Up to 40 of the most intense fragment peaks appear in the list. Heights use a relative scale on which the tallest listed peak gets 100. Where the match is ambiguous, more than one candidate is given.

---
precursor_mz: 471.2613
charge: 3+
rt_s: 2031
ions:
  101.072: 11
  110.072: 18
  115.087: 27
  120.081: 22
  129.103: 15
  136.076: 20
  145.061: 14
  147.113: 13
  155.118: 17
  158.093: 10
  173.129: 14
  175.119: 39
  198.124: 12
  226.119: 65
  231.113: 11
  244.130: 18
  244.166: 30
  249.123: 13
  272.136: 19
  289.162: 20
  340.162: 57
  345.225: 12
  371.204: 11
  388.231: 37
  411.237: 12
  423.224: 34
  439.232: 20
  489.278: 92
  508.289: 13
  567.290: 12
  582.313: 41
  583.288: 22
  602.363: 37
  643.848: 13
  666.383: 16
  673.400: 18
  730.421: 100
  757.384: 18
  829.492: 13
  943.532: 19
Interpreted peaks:
m/z 175.12: y1 +R
m/z 289.16: y2 +N
m/z 388.23: y3 +V
m/z 489.28: y4 +T
m/z 602.36: y5 +L
m/z 673.40: y6 +A
m/z 730.42: y7 +G
m/z 829.49: y8 +V
m/z 943.53: y9 +N
m/z 145.06: b2 +SG
m/z 244.13: b3 +V
m/z 583.29: b6 +PQN
m/z 158.09: y1-NH3
m/z 272.14: y2-NH3
m/z 371.20: y3-NH3
m/z 226.12: b3-H2O
m/z 340.16: PQN internal
m/z 439.23: VPQN internal
m/z 567.29: PQNVGA internal
m/z 101.07: Imm-Q
Shortlist: {"SGVPQNVGALTVNR": "99%"}
Modified residues: none
Molecular formula: C59H102N20O20
Monoisotopic mass: 1410.7579 Da
Share of listed intensity explained: 63%
Bonds covered: 11 of 13
Observed mass: 1410.762 Da
Order not shown by the fragments: S1-G2, P4-Q5

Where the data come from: The protease used was trypsin. Fragmentation technique: HCD.